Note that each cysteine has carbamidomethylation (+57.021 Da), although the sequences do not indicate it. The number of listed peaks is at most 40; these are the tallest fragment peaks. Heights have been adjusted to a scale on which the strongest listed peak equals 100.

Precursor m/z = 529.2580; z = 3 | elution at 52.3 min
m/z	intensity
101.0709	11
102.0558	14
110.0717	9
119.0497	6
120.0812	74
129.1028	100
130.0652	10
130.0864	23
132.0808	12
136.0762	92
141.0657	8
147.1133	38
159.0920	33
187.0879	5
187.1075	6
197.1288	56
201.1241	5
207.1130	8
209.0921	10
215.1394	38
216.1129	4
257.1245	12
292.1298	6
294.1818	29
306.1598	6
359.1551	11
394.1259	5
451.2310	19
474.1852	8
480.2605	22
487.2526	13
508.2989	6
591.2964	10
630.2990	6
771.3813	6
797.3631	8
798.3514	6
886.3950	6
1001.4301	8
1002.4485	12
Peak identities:
| m/z | ion |
|---|---|
| 101.0709 | imm. Q |
| 102.0558 | a(1) |
| 120.0812 | imm. F |
| 129.1028 | y(1)-H2O |
| 130.0864 | y(1)-NH3 |
| 136.0762 | imm. Y |
| 147.1133 | y(1) |
| 159.0920 | imm. W |
| 215.1394 | a(2) |
| 292.1298 | internal YQ |
| 294.1818 | y(2) |
| 359.1551 | internal DKD |
| 394.1259 | internal DDY |
| 474.1852 | internal DKDD |
| 480.2605 | y(3) |
| 591.2964 | y(4)-NH3 |
| 771.3813 | y(5) |
| 797.3631 | b(7)-H2O |
| 798.3514 | b(7)-NH3 |
| 886.3950 | y(6) |
| 1001.4301 | y(7) |
Candidate sequences:
1. ELVDKDDYQWFK [secure]
Modifications: none
Share of listed intensity explained: 72%
Cleavages seen: 6 of 11
Measured neutral mass: 1584.752 Da

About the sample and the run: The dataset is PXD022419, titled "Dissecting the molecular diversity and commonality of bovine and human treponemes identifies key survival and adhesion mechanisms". Recorded for this sample: material: cell pellet. The digest was prepared with trypsin. Mass spectrometer used: Q Exactive.